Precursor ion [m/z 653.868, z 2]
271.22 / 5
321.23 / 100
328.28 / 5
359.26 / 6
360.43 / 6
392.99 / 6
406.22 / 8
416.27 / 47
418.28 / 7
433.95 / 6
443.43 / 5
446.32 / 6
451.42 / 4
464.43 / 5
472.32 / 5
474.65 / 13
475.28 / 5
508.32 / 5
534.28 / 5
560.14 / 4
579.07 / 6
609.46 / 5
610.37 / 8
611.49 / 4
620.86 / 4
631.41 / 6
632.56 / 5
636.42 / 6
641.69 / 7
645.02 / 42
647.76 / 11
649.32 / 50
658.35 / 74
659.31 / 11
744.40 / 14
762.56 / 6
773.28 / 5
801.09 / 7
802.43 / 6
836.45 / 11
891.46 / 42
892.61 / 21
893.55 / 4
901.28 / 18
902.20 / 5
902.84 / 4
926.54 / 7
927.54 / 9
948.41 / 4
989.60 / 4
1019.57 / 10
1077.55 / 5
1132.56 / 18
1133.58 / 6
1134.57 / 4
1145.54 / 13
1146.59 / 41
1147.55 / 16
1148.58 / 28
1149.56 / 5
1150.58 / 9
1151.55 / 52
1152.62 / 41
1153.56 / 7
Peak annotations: y3+ 359.26, y4+ 416.27, y6+ 658.35, y8+ 901.28, b1+ 406.22, b2+ 534.28, b3+ 649.32, b5+ 891.46, b6+ 948.41, b7+ 1019.57, b8+ 1132.56, y2-NH3+ 271.22, b3-H2O+ 631.41, b4-H2O+ 744.40, parent-H2O++ 645.02, y6+ isotope 659.31, b5+ isotope 892.61, y8+ isotope 902.20, b8+ isotope 1133.58
Best hit: (tmtpro)-TQDLEGALR
Confidence: very strong
Also possible: nothing close
PTMs: a TMTpro tag on the N-terminus | Molecular formula: C49[13C]7H96N14[15N]2O19 | Calculated mass: 1305.7213 Da | Share of listed intensity explained: 43% | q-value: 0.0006 | From protein: Leucine zipper putative tumor suppressor 1 (LZTS1, Q9Y250) | Position in protein: 433-441 | Protein's organism: Homo sapiens | Residues whose order the peaks leave open: L4-E5

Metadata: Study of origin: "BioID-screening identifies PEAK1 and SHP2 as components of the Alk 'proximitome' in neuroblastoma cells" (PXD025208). The sample was taken from Homo sapiens. Protein digestion was performed with trypsin. For these measurements the instrument was Orbitrap Fusion Lumos and fragmentation was done by CID. Expect fragment mass errors of up to 0.5 m/z.